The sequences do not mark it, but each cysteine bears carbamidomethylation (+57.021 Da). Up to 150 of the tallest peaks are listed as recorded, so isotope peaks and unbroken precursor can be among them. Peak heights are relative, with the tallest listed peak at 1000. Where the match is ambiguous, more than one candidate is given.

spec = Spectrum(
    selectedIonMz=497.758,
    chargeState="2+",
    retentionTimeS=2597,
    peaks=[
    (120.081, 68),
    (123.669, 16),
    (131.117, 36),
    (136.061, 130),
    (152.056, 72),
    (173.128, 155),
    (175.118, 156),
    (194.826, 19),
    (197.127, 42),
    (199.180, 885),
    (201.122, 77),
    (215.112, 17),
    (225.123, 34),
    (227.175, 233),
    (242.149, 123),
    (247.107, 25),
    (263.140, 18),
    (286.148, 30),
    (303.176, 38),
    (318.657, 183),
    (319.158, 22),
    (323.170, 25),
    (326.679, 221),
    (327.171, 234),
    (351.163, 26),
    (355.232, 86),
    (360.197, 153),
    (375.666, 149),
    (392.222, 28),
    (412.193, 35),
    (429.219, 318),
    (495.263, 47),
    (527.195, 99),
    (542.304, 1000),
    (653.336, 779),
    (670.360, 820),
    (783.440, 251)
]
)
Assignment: LLQLS[+79.9663]GQR
Confidence in the match: near certain, 99%
Calculated monoisotopic mass: 993.5008 Da | Bond coverage: 6 of 7 | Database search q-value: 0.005 | Protein match: TP53-binding protein 1 (TP53BP1, Q12888) | Species: Homo sapiens | Neutral mass: 993.501 Da
Identified fragments: y1 at 175.118; a2 at 199.180; y4-H3PO4²⁺ at 215.112; b2 at 227.175; internal-LQ at 242.149; y2-NH3 at 286.148; y2 at 303.176; b3 at 355.232; y3 at 360.197; y6-H2O²⁺ at 375.666; y7-H3PO4²⁺ at 392.222; y4-H3PO4 at 429.219; y4 at 527.195; y5-H3PO4 at 542.304; y6-H3PO4 at 670.360; y7-H3PO4 at 783.440

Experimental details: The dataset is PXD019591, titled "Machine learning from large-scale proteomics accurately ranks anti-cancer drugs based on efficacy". Species sampled: Homo sapiens. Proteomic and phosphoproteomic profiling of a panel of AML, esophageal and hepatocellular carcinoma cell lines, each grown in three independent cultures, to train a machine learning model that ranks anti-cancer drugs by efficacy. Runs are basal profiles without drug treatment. Proteolytic enzyme: trypsin. Instrument for these spectra: Q Exactive Plus.